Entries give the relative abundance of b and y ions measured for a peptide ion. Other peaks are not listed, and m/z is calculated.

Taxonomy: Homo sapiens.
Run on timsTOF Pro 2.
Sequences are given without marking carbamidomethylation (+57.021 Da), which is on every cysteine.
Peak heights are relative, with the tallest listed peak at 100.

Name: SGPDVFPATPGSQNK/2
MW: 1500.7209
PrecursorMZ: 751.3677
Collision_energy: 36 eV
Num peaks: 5
456.2089 58 b5
603.2773 23 b6
630.3206 51 y6
899.4581 100 y9
1046.5265 42 y10

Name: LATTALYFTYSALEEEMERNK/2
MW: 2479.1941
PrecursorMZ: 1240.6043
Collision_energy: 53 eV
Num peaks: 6
571.3450 100 b6
734.4083 88 b7
1064.4677 23 y8
1177.5518 26 y9
1335.6208 23 y11
1599.7319 34 y13

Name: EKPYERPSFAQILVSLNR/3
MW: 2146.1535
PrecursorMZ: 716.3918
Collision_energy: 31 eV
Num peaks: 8
588.3464 17 y5
667.3304 41 b11²⁺
701.4304 96 y6
750.9359 41 y13²⁺
814.5145 52 y7
829.9487 77 b14²⁺
896.9888 33 y15²⁺
945.5153 100 y16²⁺

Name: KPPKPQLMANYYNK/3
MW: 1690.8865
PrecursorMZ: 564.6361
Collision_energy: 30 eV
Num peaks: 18
261.1557 86 y2
323.2078 17 b3
395.2527 44 b7²⁺
424.2191 73 y3
451.3027 32 b4
452.2051 15 y7²⁺
553.3130 100 b10²⁺
572.7764 44 y9²⁺
587.2824 80 y4
621.3028 58 y10²⁺
701.3253 15 y5
733.8766 77 y12²⁺
772.3624 82 y6
782.4030 74 y13²⁺
903.4029 35 y7
1016.4870 17 y8
1144.5455 61 y9
1241.5983 50 y10